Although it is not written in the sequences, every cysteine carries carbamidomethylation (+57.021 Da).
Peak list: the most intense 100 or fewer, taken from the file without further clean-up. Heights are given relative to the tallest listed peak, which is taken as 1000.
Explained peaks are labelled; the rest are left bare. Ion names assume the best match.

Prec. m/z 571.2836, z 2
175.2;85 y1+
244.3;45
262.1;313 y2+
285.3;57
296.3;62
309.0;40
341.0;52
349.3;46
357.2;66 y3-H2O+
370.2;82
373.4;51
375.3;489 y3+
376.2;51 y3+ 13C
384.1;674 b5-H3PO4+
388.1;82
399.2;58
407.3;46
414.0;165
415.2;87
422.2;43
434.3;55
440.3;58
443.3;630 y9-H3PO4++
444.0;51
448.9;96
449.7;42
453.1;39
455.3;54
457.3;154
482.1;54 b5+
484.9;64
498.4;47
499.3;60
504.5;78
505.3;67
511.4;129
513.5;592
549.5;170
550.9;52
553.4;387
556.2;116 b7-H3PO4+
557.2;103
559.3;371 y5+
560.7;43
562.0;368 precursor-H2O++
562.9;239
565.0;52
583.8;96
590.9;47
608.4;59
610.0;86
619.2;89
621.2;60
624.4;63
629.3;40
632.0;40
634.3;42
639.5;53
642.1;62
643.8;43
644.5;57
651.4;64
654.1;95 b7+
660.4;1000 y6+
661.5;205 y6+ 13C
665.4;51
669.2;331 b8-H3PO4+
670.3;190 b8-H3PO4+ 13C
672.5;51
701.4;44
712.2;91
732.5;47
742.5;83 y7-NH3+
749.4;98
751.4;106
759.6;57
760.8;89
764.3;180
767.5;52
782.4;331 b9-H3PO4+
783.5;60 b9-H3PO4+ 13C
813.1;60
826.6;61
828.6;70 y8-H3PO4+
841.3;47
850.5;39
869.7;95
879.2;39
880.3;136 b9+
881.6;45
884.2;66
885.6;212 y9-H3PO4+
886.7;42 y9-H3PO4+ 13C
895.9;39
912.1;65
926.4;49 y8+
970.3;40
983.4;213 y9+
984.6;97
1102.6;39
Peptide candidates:
1. SAGS[Phospho]VTALLSR, strong, 95%
Molecular formula: C44H81N14O19P; Calculated monoisotopic mass: 1140.5540 Da; Backbone bonds with an ion: 8 of 10; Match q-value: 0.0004; Order not shown by the fragments: S1-A2, S4-V5

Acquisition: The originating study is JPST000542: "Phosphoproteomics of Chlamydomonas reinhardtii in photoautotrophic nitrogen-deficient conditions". Sample conditions: organism: Chlamydomonas reinhardtii; material: cells; genotype: wild type; medium: photoautotrophic, nitrogen-deficient, air with 5% CO2. Enzyme: trypsin. Mass spectrometer used: LTQ Orbitrap. Expect fragment mass errors of up to 0.5 m/z.